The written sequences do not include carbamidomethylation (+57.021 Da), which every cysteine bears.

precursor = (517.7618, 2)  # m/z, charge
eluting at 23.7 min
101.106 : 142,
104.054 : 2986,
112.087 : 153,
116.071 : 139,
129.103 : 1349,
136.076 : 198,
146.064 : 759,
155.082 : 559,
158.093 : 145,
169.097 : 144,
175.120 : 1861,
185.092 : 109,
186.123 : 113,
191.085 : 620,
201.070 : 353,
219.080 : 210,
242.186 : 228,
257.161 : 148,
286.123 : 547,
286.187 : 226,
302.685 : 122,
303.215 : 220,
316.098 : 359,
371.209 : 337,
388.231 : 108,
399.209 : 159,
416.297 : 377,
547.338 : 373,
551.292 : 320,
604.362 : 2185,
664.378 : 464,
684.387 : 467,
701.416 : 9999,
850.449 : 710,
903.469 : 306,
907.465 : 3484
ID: MSDPGMIKR
ID confidence: confident
PTMs: none; Chemical formula: C42H75N13O13S2; Monoisotopic mass: 1033.5049 Da; Mass error: +4.0 ppm; Matched intensity: 73%; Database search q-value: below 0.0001; From protein: Pyridoxal 5'-phosphate synthase subunit PdxS (pdxS, A0A0B7GZH6); Residues: 55-63
Explained peaks: 175.120 is y(1); 303.215 is y(2); 416.297 is y(3); 547.338 is y(4); 604.362 is y(5); 302.685 is y(5)++; 701.416 is y(6); 903.469 is y(8); 219.080 is b(2); 158.093 is y(1)-NH3; 286.187 is y(2)-NH3; 684.387 is y(6)-NH3; 201.070 is b(2)-H2O; 316.098 is b(3)-H2O; 191.085 is a(2); 155.082 is internal-PG; 242.186 is internal-IK; 286.123 is internal-PGM; 399.209 is internal-PGMI; 101.106 is immonium K; 104.054 is immonium M; 112.087 is immonium R-NH3
Probably co-isolated: KGGELYNVR (2+, m/z 518.28): 186.123 is b(2); 388.231 is y(3); 551.292 is y(4); 664.378 is y(5); 850.449 is y(7); 907.465 is y(8)

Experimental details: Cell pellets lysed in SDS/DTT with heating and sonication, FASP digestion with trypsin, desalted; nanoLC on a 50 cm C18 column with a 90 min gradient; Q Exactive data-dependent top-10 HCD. The sample: material: cell pellet. Proteins were proteolysed with trypsin. The data come from Q Exactive.